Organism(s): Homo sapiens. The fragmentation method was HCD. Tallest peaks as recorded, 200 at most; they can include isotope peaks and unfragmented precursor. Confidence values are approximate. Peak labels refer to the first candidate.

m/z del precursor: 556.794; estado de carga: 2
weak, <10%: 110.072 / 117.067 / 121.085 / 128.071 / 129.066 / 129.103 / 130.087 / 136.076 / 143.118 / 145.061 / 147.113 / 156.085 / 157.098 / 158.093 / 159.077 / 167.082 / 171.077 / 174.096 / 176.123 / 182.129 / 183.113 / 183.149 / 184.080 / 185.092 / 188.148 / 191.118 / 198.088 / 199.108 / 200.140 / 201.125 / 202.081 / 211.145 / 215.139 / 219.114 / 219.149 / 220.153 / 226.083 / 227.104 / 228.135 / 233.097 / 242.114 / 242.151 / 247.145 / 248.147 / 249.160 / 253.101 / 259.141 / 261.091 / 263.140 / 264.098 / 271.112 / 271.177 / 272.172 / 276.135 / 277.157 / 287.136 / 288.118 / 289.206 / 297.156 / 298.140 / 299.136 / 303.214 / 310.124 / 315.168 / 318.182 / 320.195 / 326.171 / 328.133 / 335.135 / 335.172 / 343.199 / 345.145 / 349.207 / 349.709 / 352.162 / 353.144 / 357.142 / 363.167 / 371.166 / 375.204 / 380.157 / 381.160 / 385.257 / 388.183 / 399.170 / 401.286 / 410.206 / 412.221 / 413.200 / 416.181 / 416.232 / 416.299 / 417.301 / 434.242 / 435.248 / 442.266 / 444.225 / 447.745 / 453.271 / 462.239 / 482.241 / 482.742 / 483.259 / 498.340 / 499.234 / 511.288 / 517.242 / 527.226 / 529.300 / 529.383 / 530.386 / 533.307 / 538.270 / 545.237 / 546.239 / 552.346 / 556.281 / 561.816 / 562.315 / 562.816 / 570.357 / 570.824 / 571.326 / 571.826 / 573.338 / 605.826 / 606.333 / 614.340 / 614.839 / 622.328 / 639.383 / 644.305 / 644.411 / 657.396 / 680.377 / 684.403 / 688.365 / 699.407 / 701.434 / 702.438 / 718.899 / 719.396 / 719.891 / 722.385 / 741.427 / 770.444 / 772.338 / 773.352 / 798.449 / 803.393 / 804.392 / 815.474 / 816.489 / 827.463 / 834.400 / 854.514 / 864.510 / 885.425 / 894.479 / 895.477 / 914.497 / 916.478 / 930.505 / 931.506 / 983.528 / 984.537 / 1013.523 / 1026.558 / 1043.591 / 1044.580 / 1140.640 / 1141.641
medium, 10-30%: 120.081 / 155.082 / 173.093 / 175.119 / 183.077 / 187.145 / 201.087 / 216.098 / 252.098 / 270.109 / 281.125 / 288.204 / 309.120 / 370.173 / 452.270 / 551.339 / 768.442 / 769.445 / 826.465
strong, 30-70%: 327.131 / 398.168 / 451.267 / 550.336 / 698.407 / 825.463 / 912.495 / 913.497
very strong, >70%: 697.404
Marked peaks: [(175.119, "y1 +R"), (288.204, "y2 +L"), (451.267, "y3 +Y"), (550.336, "y4 +V"), (697.404, "y5 +F"), (349.207, "y5^2"), (768.442, "y6 +A"), (825.463, "y7 +G"), (912.495, "y8 +S"), (983.528, "y9 +A"), (201.087, "b2 +EA"), (288.118, "b3 +S"), (345.145, "b4 +G"), (416.181, "b5 +A"), (158.093, "y1-NH3"), (271.177, "y2-NH3"), (434.242, "y3-NH3"), (533.307, "y4-NH3"), (680.377, "y5-NH3"), (894.479, "y8-H2O"), (895.477, "y8-NH3"), (447.745, "y8-H2O^2"), (183.077, "b2-H2O"), (270.109, "b3-H2O"), (327.131, "b4-H2O"), (398.168, "b5-H2O"), (545.237, "b6-H2O"), (644.305, "b7-H2O"), (173.093, "a2"), (388.183, "a5"), (117.067, "int(SG-CO)"), (129.066, "int(GA)"), (145.061, "int(SG)"), (159.077, "int(AS)"), (191.118, "int(AF-CO)"), (198.088, "int(ASG-H2O)"), (216.098, "int(ASG)"), (219.114, "int(AF)"), (219.149, "int(FV-CO)"), (247.145, "int(FV)"), (249.160, "int(YL-CO)"), (263.140, "int(VY)"), (276.135, "int(GAF)"), (277.157, "int(YL)"), (287.136, "int(ASGA)"), (318.182, "int(AFV)"), (363.167, "int(SGAF)"), (375.204, "int(GAFV)"), (410.206, "int(FVY)"), (120.081, "immonium F"), (136.076, "immonium Y"), (121.085, "immonium F iso1"), (174.096, "a2 iso1"), (176.123, "y1 iso1"), (184.080, "b2-H2O iso1"), (220.153, "int(FV-CO) iso1"), (248.147, "int(FV) iso1"), (271.112, "b3-H2O iso1"), (289.206, "y2 iso1"), (328.133, "b4-H2O iso1"), (349.709, "y5^2 iso1"), (399.170, "b5-H2O iso1"), (435.248, "y3-NH3 iso1"), (452.270, "y3 iso1"), (453.271, "y3 iso2"), (546.239, "b6-H2O iso1"), (551.339, "y4 iso1"), (552.346, "y4 iso2"), (698.407, "y5 iso1"), (699.407, "y5 iso2"), (769.445, "y6 iso1"), (770.444, "y6 iso2"), (826.465, "y7 iso1"), (827.463, "y7 iso2"), (913.497, "y8 iso1"), (914.497, "y8 iso2"), (984.537, "y9 iso1")]
Proposed peptide: EASGAFVYLR
Posterior probability: 99%
Lower-ranked matches: none
Modified residues: none
Theoretical neutral mass: 1111.5662 Da
Explained intensity: 70%
Cleavages seen: 9 of 9
Taxon: Homo sapiens